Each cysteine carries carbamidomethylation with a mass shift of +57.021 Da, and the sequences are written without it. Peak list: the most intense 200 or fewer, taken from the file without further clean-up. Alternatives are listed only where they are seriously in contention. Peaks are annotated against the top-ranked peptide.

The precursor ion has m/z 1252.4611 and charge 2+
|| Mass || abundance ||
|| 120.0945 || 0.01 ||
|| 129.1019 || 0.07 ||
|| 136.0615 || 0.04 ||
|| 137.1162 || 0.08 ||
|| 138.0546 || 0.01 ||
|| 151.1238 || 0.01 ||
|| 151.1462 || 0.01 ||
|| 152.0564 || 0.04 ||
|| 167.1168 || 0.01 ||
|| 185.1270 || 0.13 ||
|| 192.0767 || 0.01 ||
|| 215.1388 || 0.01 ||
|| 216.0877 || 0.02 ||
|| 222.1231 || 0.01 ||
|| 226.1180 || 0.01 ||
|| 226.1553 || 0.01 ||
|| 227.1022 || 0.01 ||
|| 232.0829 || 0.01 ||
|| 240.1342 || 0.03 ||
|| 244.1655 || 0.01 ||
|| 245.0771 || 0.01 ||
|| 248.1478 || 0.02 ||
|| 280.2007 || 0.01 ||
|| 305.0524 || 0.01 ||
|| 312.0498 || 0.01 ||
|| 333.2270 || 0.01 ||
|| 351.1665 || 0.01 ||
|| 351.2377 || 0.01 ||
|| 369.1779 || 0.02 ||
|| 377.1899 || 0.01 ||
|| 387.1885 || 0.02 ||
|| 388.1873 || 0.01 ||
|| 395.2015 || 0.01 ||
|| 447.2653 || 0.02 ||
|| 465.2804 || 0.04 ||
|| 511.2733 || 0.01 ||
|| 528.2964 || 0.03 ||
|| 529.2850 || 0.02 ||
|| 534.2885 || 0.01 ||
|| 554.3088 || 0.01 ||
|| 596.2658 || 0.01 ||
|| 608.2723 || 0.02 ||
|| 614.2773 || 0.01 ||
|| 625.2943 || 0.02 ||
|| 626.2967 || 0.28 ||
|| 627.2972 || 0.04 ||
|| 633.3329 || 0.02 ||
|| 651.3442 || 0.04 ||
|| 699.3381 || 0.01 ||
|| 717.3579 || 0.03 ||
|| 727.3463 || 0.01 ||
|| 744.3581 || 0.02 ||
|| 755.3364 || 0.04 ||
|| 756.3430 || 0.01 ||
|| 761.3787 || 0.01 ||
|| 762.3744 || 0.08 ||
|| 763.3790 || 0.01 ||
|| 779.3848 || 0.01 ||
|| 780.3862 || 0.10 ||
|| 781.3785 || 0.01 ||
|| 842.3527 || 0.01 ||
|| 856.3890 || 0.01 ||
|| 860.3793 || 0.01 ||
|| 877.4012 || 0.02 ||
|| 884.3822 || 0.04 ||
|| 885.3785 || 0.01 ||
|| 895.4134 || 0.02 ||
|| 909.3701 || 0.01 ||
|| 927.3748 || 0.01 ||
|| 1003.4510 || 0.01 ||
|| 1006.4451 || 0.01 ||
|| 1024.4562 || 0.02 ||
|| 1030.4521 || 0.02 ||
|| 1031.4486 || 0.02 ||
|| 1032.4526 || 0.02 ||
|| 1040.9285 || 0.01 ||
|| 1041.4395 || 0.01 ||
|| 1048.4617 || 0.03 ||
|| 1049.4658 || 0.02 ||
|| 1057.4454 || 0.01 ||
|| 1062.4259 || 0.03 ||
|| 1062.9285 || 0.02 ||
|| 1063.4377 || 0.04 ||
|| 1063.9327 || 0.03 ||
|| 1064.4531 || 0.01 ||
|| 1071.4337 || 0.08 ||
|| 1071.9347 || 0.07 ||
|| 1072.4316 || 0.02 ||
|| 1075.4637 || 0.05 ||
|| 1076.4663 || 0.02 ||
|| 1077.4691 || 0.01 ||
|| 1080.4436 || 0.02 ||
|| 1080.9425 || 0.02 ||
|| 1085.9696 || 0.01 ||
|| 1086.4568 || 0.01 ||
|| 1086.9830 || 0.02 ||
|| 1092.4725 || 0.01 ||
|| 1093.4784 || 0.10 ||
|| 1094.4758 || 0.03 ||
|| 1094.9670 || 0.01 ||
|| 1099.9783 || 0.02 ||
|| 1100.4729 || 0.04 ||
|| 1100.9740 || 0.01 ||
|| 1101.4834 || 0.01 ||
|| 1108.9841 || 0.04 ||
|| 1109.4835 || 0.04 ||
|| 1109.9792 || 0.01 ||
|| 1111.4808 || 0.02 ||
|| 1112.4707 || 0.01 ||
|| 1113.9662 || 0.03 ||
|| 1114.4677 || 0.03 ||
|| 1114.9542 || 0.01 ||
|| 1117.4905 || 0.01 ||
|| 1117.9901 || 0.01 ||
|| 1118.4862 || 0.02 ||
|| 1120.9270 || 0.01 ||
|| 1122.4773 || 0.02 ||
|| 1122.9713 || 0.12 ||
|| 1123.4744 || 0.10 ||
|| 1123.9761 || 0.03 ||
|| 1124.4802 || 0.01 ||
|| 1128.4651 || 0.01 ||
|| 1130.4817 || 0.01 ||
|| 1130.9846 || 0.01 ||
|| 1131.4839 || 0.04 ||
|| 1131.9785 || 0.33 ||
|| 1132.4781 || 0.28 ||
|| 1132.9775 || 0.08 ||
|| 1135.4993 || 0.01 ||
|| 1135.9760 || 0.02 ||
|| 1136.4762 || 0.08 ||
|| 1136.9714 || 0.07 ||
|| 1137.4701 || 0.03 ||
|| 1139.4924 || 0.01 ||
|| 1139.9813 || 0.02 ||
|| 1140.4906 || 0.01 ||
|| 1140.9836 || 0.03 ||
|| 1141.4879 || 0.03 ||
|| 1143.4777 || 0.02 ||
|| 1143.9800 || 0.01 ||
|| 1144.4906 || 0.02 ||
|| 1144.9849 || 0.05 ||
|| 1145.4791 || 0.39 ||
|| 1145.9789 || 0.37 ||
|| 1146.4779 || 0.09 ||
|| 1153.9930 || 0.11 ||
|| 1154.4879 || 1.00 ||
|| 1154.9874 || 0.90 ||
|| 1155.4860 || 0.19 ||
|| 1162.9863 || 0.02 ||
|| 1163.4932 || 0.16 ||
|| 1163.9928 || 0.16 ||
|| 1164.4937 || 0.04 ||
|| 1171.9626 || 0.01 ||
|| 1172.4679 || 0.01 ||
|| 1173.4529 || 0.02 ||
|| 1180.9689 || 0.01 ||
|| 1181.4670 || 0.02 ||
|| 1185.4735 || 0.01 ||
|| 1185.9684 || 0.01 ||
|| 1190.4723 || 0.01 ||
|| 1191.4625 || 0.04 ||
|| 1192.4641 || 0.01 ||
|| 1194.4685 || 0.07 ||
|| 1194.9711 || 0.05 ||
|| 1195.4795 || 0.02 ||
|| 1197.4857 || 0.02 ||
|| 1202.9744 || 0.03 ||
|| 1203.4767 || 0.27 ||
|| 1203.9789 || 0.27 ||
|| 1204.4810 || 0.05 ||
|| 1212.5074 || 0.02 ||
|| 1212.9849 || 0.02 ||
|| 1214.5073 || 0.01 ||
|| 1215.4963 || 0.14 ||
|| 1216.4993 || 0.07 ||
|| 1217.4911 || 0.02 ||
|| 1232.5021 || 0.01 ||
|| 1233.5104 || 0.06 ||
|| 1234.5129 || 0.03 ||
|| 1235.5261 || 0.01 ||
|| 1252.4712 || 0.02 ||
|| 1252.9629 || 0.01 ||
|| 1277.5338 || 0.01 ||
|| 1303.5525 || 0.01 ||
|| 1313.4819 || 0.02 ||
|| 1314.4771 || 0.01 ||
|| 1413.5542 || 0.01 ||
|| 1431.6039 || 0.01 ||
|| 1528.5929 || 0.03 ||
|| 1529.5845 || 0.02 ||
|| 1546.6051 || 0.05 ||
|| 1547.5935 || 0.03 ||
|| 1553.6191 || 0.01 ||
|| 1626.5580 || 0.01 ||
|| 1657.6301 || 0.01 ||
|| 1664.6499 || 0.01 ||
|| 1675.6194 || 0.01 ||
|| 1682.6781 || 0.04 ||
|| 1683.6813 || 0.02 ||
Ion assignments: 167.1168 is y1-H2O; 185.1270 is y1; 280.2007 is b2; 333.2270 is b3-H2O; 351.2377 is b3; 447.2653 is y4-H2O; 465.2804 is y4; 511.2733 is b4; 626.2967 is b5; 627.2972 is b5 iso1; 633.3329 is y6-H2O; 651.3442 is y6; 727.3463 is a6; 755.3364 is b6; 756.3430 is b6 iso1; 762.3744 is y7-H2O; 763.3790 is y7-H2O iso1; 780.3862 is y7; 781.3785 is y7 iso1; 856.3890 is a7; 877.4012 is y8-H2O; 884.3822 is b7; 885.3785 is b7 iso1; 895.4134 is y8; 1003.4510 is a8; 1006.4451 is y9-H2O; 1024.4562 is y9; 1031.4486 is b8; 1032.4526 is b8 iso1; 1093.4784 is y10-H3PO4; 1094.4758 is y10-H3PO4 iso1; 1100.4729 is b9-H3PO4; 1101.4834 is b9-H3PO4 iso1; 1173.4529 is y10-H2O; 1191.4625 is y10; 1192.4641 is y10 iso1; 1203.4767 is parent-H3PO4²⁺; 1203.9789 is parent-H3PO4²⁺ iso1; 1204.4810 is parent-H3PO4²⁺ iso2; 1215.4963 is b10-H3PO4; 1216.4993 is b10-H3PO4 iso1; 1217.4911 is b10-H3PO4 iso2; 1252.4712 is parent²⁺; 1252.9629 is parent²⁺ iso1; 1313.4819 is b10; 1314.4771 is b10 iso1; 1626.5580 is b13-H3PO4
Best candidate: R[Label:13C(6)15N(4)]IACDEEFS[Phospho]DS[Phospho]EDEGEGGR[Label:13C(6)15N(4)]R[Label:13C(6)15N(4)], 99%
Calculated mass: 2502.9138 Da
Mass error: -2.5 ppm
Protein match: Histone deacetylase 2 (HDAC2, Q92769)
Measured neutral mass: 2502.908 Da
Residues whose order the peaks leave open: R1-I2, S9-D10, G15-E16, G17-R19

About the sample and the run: Derived from Homo sapiens. Instrument used: Orbitrap Fusion.